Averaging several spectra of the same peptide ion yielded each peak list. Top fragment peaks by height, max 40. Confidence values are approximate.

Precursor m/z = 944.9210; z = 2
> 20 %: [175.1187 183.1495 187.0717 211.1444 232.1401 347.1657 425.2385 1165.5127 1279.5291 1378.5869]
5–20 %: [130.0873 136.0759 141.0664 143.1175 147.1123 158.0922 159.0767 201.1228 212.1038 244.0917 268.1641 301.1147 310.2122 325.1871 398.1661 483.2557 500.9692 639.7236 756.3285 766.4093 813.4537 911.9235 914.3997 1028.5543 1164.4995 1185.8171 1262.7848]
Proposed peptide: GENPLVDSYSAFFDN(deam)GR
Est. probability: 99%
Calculated mass: 1887.8275 Da; Explained intensity: 79%; Bond coverage: 11 of 16; Organism: Escherichia coli; Order not fixed by the main ion series: G1-E2, S8-Y9, S10-A11, F12-D14
Interpreted peaks:
y1: 175.1187
y2: 232.1401
y3: 347.1657
y6: 756.3285
y8: 914.3997
y10: 1164.4995
y11: 1279.5291
y12: 1378.5869
b2: 187.0717
b3: 301.1147
b4: 398.1661
y1-NH3: 158.0922
a2: 159.0767
PL-CO internal: 183.1495
PL internal: 211.1444
NP internal: 212.1038
EN internal: 244.0917
PLV internal: 310.2122
NPL internal: 325.1871
PLVD internal: 425.2385
imm Y: 136.0759

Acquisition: The sample originates from Escherichia coli. Fragmentation technique: HCD.